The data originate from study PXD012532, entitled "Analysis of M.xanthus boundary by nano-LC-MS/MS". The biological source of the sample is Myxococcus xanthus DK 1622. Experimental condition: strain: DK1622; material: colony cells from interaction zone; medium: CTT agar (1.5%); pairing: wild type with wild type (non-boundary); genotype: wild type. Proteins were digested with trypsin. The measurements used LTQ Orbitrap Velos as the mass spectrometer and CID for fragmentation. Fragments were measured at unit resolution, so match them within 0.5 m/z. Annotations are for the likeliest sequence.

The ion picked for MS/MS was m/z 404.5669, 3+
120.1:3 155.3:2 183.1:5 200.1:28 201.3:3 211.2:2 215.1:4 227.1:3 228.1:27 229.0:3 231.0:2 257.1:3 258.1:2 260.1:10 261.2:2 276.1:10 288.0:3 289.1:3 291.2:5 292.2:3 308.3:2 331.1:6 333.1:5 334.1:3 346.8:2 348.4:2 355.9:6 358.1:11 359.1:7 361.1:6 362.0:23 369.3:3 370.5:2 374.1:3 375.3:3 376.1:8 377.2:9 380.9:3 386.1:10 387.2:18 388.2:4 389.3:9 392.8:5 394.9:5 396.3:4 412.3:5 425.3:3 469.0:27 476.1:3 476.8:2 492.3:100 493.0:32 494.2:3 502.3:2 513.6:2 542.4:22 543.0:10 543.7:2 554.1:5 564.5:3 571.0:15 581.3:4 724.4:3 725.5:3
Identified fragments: {"imm. F": 120.1, "b_3": 276.1, "y_9(3+)": 362.0, "b_4": 389.3, "y_3": 425.3, "y_8(2+)": 469.0, "b_5": 502.3, "y_9(2+)": 542.4, "y_10(2+)": 571.0, "y_5": 581.3}
Peptide call: AGFLLEGVHLR - 99%
Calculated mass: 1210.6822 Da
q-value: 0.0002
Source protein: TonB dependent receptor (MXAN_5023, Q1D2E5)
Protein positions: 267-277